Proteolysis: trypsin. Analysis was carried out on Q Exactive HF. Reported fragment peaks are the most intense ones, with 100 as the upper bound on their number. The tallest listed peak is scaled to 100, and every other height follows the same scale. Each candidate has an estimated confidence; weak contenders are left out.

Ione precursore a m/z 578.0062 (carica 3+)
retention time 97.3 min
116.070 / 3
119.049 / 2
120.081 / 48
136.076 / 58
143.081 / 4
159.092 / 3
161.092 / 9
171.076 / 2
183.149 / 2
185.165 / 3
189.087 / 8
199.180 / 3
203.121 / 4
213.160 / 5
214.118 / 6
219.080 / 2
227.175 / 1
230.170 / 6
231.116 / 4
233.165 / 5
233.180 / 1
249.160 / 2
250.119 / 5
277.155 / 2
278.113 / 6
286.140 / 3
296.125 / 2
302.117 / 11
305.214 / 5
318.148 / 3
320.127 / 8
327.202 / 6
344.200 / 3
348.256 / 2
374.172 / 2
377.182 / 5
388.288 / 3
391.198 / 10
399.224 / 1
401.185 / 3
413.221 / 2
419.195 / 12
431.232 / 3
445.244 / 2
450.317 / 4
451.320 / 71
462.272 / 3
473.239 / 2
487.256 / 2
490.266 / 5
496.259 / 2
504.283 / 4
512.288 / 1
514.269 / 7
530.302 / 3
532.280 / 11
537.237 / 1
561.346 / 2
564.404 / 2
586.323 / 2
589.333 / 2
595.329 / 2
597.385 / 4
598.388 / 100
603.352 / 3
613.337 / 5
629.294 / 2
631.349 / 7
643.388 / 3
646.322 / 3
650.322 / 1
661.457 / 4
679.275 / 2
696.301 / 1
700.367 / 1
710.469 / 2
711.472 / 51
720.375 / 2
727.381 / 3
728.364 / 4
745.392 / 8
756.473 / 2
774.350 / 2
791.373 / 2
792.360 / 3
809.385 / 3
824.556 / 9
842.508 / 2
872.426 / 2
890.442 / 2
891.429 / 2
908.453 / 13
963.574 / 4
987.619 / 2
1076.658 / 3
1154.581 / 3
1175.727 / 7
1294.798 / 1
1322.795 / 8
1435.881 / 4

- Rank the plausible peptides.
  TSMVLVNYLLFK[+304.2071]
Match probability: 99%
Next best: none close

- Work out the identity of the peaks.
  - 120.081: immonium F
- 136.076: immonium Y
- 161.092: a2
- 171.076: b2-H2O
- 185.165: int(VL-CO)
- 189.087: b2
- 199.180: int(LL-CO)
- 203.121: int(MV-CO)
- 213.160: int(VL)
- 214.118: int(VN)
- 219.080: int(SM)
- 227.175: int(LL)
- 231.116: int(MV)
- 249.160: int(YL-CO)
- 250.119: int(NY-CO)
- 277.155: int(YL)
- 278.113: int(NY)
- 302.117: b3-H2O
- 305.214: tag ion
- 318.148: int(SMV)
- 320.127: b3
- 327.202: int(LVN)
- 344.200: int(MVL)
- 377.182: int(VNY)
- 391.198: a4
- 401.185: b4-H2O
- 419.195: b4
- 431.232: int(SMVL)
- 451.320: y1
- 490.266: int(LVNY)
- 504.283: a5
- 514.269: b5-H2O
- 532.280: b5
- 598.388: y2
- 603.352: a6
- 613.337: b6-H2O
- 631.349: b6
- 711.472: y3
- 727.381: b7-H2O
- 728.364: b7-NH3
- 745.392: b7
- 824.556: y4
- 890.442: b8-H2O
- 891.429: b8-NH3
- 908.453: b8
- 987.619: y5

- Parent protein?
  Serine protease inhibitor A3K (Serpina3k, P05545), residues 199 to 210 (other genes whose proteins hold it: 2).

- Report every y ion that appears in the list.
  y1, y2, y3, y4 and y5.